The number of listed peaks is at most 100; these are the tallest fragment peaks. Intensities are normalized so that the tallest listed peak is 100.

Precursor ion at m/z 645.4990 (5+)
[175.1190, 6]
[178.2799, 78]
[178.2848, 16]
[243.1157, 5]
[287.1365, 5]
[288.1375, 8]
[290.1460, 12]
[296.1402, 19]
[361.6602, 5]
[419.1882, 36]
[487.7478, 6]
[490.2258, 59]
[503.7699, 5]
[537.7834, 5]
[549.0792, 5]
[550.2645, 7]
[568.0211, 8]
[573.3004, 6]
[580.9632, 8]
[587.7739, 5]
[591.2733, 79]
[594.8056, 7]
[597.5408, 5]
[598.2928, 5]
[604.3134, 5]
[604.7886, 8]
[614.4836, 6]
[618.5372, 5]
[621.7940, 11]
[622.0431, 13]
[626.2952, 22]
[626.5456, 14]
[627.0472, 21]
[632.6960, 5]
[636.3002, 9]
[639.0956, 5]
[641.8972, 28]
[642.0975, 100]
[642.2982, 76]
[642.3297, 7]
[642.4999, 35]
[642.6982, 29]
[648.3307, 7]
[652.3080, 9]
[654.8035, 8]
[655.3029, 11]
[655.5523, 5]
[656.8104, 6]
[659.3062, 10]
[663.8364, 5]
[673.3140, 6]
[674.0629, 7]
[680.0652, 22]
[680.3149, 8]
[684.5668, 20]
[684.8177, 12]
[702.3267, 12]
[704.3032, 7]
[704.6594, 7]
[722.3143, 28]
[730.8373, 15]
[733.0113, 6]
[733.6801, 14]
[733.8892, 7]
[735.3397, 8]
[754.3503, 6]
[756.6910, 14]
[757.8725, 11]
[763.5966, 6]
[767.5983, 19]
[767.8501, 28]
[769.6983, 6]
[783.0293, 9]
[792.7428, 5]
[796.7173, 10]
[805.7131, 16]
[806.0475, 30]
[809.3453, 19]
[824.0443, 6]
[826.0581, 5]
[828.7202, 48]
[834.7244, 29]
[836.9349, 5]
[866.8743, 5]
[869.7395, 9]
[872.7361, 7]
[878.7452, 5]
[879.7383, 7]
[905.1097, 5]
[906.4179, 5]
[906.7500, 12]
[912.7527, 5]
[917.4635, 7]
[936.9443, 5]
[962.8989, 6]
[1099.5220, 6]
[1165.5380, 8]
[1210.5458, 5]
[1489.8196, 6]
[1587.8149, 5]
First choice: GVMVEHHALVNLC[+71.0371]FWHHDAFSMTAEDR, probability 90%
Neutral mass: 3222.459 Da
Ion assignments: y1 = 175.1190, y5-18^2 = 287.1365, b3 = 288.1375, y2 = 290.1460, y5^2 = 296.1402, y6^2 = 361.6602, y3 = 419.1882, b9^2 = 487.7478, y4 = 490.2258, y5 = 591.2733, precursor-18^5 = 641.8972, precursor-17^5 = 642.0975, precursor-17^5 isotope = 642.2982, b12-17^2 = 642.3297, precursor-17^5 2nd isotope = 642.4999, precursor-17^5 3rd isotope = 642.6982, y6-18 = 704.3032, y6 = 722.3143, b18^3 = 733.0113, b19^3 = 756.6910, b20^3 = 805.7131, b20^3 isotope = 806.0475, y7 = 809.3453, b21^3 = 834.7244

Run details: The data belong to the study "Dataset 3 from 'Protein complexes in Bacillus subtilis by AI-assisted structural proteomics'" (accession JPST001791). Derived from Bacillus subtilis subsp. subtilis str. 168. Protein cleavage by trypsin. What were the spectra measured on? Orbitrap Fusion Lumos.